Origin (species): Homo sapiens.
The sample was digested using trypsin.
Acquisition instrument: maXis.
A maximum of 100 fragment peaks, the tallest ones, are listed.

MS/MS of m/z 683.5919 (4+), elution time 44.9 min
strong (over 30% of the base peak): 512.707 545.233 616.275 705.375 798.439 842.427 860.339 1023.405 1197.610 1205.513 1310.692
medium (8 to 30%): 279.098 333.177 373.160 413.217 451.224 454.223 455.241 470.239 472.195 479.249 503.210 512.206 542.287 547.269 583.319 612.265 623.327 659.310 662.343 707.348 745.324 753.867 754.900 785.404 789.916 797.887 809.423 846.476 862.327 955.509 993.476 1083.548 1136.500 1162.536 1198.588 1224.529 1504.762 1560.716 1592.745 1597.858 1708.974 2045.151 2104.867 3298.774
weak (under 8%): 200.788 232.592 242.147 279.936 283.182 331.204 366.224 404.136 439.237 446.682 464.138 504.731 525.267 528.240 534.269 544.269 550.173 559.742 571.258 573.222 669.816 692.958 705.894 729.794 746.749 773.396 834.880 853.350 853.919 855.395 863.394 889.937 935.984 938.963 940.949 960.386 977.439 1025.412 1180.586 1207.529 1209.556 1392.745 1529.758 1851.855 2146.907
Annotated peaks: 333.177: y_2+; 470.239: y_3+; 583.319: y_4+; 842.427: y_6+; 955.509: y_7+; 1083.548: y_8+; 542.287: y_8++; 1197.610: y_9+; 1310.692: y_10+; 705.375: y_11++; 798.439: y_13++; 1708.974: y_14+; 545.233: b_4+; 616.275: b_5+; 745.324: b_6+; 373.160: b_6++; 860.339: b_7+; 1023.405: b_8+; 512.206: b_8++; 1136.500: b_9+; 612.265: b_10++; 1180.586: y_9-NH3+; 1392.745: y_11-NH3+; 789.916: y_13-NH3++; 846.476: y_14-NH3++; 559.742: b_9-H2O++; 1205.513: b_10-H2O+; 279.098: internal DY
First choice: RMPC[Carbamidomethyl]AEDYLSVVLNQLC[Carbamidomethyl]VLHE[Carbamidomethyl]K
Estimated probability: 55%
Other contenders: RMPC[Carbamidomethyl]AEDYLSVVLNQLC[Carbamidomethyl]VLH[Carbamidomethyl]EK (prob. 10%); RMPC[Carbamidomethyl]AEDYLSVVLNQLC[Carbamidomethyl]VLHEK[Carbamidomethyl] (prob. 10%); other (prob. 25%)
Measured neutral mass: 2730.338 Da